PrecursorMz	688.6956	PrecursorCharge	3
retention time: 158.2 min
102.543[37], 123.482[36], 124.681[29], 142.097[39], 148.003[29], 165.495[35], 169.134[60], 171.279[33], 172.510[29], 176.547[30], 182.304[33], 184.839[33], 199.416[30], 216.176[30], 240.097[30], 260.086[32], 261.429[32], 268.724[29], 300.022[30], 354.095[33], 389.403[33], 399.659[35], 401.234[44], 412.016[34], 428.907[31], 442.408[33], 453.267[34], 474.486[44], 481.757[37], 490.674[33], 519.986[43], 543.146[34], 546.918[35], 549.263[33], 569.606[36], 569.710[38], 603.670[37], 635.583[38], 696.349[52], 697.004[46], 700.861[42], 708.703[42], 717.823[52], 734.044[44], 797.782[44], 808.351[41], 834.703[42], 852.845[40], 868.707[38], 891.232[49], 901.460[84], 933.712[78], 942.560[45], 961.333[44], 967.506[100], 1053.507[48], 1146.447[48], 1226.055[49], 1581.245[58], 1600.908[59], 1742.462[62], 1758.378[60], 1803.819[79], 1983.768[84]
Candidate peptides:
* [TMT6plex]-GNPTSTNPVASIYAWTR | 0.90
Elemental formula: C89[13C]4H143N24[15N]O28; Matched intensity: 10%; Bonds covered: 4 of 16; Precursor neutral mass: 2063.065 Da; Residues the ladder does not order: G1-N2, P3-N7, P8-V9, A10-I12, Y13-R17
Ion assignments: 696.349 -> y5 | 967.506 -> y8 | 401.234 -> b2 | 901.460 -> b7

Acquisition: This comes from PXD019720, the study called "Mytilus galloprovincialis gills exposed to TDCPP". The material is from Mytilus galloprovincialis. Proteolysis: trypsin. What were the spectra measured on? LTQ Orbitrap Elite.